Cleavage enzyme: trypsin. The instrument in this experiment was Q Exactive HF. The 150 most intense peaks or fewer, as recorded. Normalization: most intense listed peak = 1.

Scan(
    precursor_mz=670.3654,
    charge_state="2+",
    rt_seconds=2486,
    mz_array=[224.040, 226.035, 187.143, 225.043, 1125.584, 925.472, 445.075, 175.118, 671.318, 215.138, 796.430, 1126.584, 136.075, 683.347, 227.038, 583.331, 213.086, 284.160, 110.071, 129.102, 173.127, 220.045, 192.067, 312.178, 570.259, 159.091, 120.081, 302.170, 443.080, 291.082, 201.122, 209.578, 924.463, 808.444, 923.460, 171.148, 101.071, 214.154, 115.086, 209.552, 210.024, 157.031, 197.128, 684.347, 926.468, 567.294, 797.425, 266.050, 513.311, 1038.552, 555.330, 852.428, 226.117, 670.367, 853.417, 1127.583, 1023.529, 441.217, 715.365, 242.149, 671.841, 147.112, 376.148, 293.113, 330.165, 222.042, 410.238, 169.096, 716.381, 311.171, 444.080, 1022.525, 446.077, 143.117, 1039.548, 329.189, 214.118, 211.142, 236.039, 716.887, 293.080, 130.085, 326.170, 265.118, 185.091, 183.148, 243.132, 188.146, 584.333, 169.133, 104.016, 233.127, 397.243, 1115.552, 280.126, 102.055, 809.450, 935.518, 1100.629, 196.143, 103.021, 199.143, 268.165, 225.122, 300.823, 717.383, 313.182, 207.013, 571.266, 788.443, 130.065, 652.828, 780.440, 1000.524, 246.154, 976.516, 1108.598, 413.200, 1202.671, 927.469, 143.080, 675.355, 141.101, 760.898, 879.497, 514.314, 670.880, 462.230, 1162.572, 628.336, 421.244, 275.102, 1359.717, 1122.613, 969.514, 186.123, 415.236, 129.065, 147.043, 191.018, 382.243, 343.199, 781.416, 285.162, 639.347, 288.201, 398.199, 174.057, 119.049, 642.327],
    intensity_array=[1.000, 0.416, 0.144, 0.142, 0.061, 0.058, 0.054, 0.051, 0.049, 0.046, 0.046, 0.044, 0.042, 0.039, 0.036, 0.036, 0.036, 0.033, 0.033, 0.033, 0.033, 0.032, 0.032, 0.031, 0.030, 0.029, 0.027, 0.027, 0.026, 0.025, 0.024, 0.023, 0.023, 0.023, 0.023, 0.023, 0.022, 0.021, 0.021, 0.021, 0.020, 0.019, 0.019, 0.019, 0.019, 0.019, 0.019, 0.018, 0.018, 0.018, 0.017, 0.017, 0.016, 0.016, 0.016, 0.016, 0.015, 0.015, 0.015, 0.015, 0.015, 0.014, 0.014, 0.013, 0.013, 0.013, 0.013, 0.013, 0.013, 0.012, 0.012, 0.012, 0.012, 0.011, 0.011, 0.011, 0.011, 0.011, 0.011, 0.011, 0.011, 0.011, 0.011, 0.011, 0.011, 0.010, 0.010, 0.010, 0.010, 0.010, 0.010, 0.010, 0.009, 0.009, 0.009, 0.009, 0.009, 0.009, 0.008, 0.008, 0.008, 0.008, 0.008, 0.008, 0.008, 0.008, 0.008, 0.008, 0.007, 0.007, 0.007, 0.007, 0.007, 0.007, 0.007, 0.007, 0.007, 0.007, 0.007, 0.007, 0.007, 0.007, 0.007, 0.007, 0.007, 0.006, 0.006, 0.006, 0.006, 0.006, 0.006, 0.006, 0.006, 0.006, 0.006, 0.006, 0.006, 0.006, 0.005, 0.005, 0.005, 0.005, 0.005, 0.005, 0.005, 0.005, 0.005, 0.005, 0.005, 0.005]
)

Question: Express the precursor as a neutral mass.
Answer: Result 1338.716 Da; calc: (m/z − 1.00728) × 2.

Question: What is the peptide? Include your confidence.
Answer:
1. TLSLELLEEHR, 99%

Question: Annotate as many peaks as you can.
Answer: 175.118 [y1]; 312.178 [y2]; 441.217 [y3]; 570.259 [y4]; 683.347 [y5]; 796.430 [y6]; 925.472 [y7]; 1038.552 [y8]; 1125.584 [y9]; 215.138 [b2]; 302.170 [b3]; 197.128 [b2-H2O]; 284.160 [b3-H2O]; 397.243 [b4-H2O]; 187.143 [a2]; 330.165 [internal-SLE]; 102.055 [E immonium]; 110.071 [H immonium]; 188.146 [a2 iso1]; 285.162 [b3-H2O iso1]; 313.182 [y2 iso1]; 571.266 [y4 iso1]; 684.347 [y5 iso1]; 926.468 [y7 iso1]; 927.469 [y7 iso2]; 1039.548 [y8 iso1]; 1126.584 [y9 iso1]; 1127.583 [y9 iso2]
Probable second peptide in the scan: YPDISPVNVVAHSDIAPGR, charge 3, m/z 669.68; its peaks: 376.148 [b3]; 513.311 [y5]; 628.336 [y6]; 715.365 [y7]; 852.428 [y8]; 923.460 [y9]